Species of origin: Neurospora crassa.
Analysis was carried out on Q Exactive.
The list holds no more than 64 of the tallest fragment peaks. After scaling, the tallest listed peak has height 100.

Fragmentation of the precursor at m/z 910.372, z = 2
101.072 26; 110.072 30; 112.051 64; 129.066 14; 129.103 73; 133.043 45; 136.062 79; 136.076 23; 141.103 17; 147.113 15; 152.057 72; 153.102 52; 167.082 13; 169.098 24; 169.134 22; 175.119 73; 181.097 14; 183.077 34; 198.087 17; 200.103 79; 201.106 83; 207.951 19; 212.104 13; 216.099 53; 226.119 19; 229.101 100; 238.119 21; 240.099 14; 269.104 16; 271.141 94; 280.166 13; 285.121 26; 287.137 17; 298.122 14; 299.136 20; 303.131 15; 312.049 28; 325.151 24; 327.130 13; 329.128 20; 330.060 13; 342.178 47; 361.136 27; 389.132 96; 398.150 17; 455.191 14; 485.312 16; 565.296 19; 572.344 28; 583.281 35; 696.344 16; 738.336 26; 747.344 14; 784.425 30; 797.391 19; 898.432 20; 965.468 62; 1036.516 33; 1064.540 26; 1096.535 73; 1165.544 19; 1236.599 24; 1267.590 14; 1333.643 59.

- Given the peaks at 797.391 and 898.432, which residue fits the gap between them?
  The match is threonine (T): gap 101.041, residue mass 101.048.

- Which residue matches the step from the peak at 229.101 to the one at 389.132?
  The step is 160.031; cysteine (C) with carbamidomethylation has residue mass 160.031 and matches it.

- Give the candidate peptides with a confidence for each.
  1. PMC[Carbamidomethyl]PAS[Phospho]PTTTMSTTTR [99%]

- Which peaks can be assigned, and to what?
  Imm-C(cam)	133.043
y1	175.119
a2	201.106
b2	229.101
internal C[Carbamidomethyl]PA	329.128
a3	361.136
b3	389.132
y5	565.296
y11-H3PO4²⁺	583.281
y14-H3PO4²⁺	747.344
y7	797.391
y8	898.432
y10	1096.535
y11-H3PO4	1165.544
y12-H3PO4	1236.599
y13-H3PO4	1333.643